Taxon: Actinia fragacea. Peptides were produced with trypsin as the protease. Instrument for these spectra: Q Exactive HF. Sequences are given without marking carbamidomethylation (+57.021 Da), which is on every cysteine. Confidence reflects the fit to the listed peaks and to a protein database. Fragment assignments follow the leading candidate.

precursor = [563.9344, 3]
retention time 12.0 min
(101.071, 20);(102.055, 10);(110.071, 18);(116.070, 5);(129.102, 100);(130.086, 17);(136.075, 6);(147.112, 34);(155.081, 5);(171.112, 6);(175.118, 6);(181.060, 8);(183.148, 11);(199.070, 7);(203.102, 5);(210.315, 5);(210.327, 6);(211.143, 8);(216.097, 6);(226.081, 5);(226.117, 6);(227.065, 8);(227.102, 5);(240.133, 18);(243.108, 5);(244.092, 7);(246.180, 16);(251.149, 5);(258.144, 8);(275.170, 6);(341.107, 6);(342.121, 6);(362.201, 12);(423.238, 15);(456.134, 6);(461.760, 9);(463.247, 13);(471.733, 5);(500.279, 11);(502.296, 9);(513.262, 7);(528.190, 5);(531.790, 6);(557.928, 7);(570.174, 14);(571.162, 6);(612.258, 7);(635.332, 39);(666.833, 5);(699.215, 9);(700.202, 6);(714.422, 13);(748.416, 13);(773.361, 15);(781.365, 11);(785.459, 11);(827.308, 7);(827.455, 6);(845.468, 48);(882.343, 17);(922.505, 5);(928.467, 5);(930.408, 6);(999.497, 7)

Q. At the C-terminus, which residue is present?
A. Lysine, i.e. K.

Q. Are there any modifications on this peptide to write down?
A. The answer is no.

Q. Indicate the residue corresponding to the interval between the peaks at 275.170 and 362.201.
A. Here the gap is 87.031, a match for serine (S) with its residue mass of 87.032.

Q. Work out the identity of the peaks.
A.
129.10	y_1-H2O
845.47	y_8
635.33	y_6
147.11	y_1
101.07	a_1
130.09	y_1-NH3
423.24	y_8^2+
570.17	b_5-H2O
463.25	y_4
748.42	y_7
362.20	y_3
183.15	PL-CO internal
781.37	y_14^2+
102.06	immonium E
699.22	b_6-H2O
211.14	PL internal
258.14	y_2-NH3
227.07	b_2-NH3
557.93	parent-H2O^3+
244.09	b_2
827.31	b_7-H2O
341.11	b_3-NH3
700.20	b_6-NH3
456.13	b_4-NH3
275.17	y_2
216.10	a_2
571.16	b_5-NH3
827.46	y_8-H2O
203.10	TT internal
226.08	b_2-H2O
666.83	y_12^2+

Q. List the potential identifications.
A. QDNDDEKPLATTSQK (confident, 99%)

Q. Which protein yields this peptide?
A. Pericentriolar material 1 protein-like isoform X1 (LOC116292407, A0A6P8HI87, Actinia tenebrosa), residues 535 to 549.